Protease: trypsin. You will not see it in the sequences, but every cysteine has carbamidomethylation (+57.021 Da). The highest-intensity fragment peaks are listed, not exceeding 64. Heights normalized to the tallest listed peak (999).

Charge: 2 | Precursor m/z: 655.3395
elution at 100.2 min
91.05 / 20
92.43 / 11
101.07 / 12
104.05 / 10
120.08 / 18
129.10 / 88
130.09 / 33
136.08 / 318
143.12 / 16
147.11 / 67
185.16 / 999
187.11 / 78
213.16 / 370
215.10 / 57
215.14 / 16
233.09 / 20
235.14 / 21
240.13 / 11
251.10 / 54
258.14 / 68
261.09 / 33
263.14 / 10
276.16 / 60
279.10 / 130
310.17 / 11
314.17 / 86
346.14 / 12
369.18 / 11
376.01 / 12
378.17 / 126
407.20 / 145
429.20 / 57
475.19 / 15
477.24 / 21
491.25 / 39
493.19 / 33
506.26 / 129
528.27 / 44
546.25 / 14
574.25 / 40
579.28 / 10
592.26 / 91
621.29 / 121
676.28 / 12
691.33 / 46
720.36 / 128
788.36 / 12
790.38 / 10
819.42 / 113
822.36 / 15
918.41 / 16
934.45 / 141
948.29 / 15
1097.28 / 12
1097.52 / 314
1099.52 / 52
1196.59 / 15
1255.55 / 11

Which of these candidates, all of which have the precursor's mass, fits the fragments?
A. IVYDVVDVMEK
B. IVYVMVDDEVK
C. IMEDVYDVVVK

A; IVYDVVDVMEK.

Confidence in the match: 99%
Peaks accounted for: M immonium = 104.05, y1-H2O = 129.10, y1-NH3 = 130.09, Y immonium = 136.08, y1 = 147.11, a2 = 185.16, int DV-CO = 187.11, b2 = 213.16, int DV = 215.10, int YD-CO = 251.10, y2-H2O = 258.14, int ME = 261.09, y2 = 276.16, int YD = 279.10, int DVV = 314.17, int DVM = 346.14, int VYD = 378.17, y3 = 407.20, int DVVD = 429.20, int DVME = 475.19, int VYDV = 477.24, b4 = 491.25, y4 = 506.26, y5 = 621.29, y6 = 720.36, y7 = 819.42, y8 = 934.45, y9 = 1097.52, y10 = 1196.59